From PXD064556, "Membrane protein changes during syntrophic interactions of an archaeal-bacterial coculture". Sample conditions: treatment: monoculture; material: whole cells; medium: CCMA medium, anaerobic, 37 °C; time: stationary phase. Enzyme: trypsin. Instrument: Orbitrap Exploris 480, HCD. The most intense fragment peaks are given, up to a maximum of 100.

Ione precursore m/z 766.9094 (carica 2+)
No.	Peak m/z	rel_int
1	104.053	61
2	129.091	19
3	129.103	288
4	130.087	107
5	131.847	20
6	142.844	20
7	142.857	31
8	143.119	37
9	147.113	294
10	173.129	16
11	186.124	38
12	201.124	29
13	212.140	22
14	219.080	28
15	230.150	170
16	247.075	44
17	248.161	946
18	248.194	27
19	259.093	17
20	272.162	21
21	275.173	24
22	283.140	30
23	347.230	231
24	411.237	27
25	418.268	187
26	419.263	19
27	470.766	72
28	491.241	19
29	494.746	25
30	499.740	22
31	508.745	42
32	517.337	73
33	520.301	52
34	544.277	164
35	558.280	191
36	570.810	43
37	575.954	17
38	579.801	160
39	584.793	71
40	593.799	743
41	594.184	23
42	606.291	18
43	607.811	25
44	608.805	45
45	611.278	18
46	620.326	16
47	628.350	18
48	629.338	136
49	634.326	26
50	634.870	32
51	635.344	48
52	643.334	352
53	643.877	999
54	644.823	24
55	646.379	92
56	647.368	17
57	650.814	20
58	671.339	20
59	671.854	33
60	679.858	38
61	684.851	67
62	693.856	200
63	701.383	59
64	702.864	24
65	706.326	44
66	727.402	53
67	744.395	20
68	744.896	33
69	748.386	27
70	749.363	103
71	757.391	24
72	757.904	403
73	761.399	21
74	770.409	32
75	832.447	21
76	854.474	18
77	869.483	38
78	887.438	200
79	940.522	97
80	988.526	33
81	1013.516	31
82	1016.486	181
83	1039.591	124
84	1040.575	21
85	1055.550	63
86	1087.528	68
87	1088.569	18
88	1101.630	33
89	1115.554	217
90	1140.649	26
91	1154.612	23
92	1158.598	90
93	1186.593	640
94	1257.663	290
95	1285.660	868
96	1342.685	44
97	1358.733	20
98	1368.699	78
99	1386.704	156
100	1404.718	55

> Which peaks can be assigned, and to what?
147.113 (y1) | 248.161 (y2) | 347.230 (y3) | 418.268 (y4) | 517.337 (y5) | 646.379 (y6) | 761.399 (y7) | 832.447 (y8) | 1101.630 (y10) | 643.877 (y12^2) | 247.075 (b2) | 701.383 (b6) | 887.438 (b8) | 1016.486 (b9) | 508.745 (b9^2) | 1115.554 (b10) | 558.280 (b10^2) | 1186.593 (b11) | 593.799 (b11^2) | 1285.660 (b12) | 643.334 (b12^2) | 1386.704 (b13) | 693.856 (b13^2) | 129.103 (y1-18) | 130.087 (y1-17) | 230.150 (y2-18) | 634.870 (y12-18^2) | 499.740 (b9-18^2) | 584.793 (b11-18^2) | 634.326 (b12-18^2) | 1368.699 (b13-18) | 684.851 (b13-18^2) | 219.080 (a2) | 1158.598 (a11) | 1257.663 (a12) | 757.904 (precursor-18^2) | 173.129 (VT-28 internal) | 186.124 (GK internal) | 201.124 (VT internal) | 272.162 (AVT internal) | 104.053 (Imm-M)

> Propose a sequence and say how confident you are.
MDGKLRADEVAVTK 99%

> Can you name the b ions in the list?
b2, b6, b8, b9, b10, b11, b12 and b13.